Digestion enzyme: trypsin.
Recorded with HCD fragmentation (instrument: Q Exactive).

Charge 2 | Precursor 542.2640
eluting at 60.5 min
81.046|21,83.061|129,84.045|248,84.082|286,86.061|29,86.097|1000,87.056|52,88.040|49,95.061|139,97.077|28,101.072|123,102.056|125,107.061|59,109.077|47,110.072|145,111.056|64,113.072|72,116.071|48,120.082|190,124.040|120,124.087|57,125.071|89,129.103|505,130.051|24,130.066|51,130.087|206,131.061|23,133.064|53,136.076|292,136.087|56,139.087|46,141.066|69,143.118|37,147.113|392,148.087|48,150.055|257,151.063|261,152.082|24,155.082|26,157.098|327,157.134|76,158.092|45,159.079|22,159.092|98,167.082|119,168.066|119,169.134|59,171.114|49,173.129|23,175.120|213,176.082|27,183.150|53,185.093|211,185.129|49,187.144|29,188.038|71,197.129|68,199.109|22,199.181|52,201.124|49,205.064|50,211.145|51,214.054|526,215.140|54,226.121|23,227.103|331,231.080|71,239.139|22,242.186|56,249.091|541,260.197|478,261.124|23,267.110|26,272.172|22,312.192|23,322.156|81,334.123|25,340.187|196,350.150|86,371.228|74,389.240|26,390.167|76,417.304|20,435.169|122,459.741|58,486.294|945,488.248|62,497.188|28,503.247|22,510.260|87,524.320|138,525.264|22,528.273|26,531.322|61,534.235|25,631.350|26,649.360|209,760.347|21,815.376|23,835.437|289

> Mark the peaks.
Imm-E-H2O	84.05
Imm-K-NH3	84.08
Imm-L/I	86.10
Imm-E	102.06
y1-H2O	129.10
y1-NH3	130.09
Imm-Y	136.08
y1	147.11
Imm-W	159.09
b2-CH4SO	185.09
b2-H2O	231.08
y2-H2O	242.19
b2	249.09
y2	260.20
int(PEI)	340.19
y3-H2O	371.23
y3	389.24
int(YPE)	390.17
b3	435.17
y4	486.29
int(M[+15.9949]WY)	497.19
b4-CH4SO	534.24
y5-H2O	631.35
y5	649.36
y6	835.44

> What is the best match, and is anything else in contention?
TM[+15.9949]WYPEIK (0.99)

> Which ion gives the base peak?
m/z 86.097 corresponds to Imm-L/I, i.e. the immonium ion of leucine or isoleucine.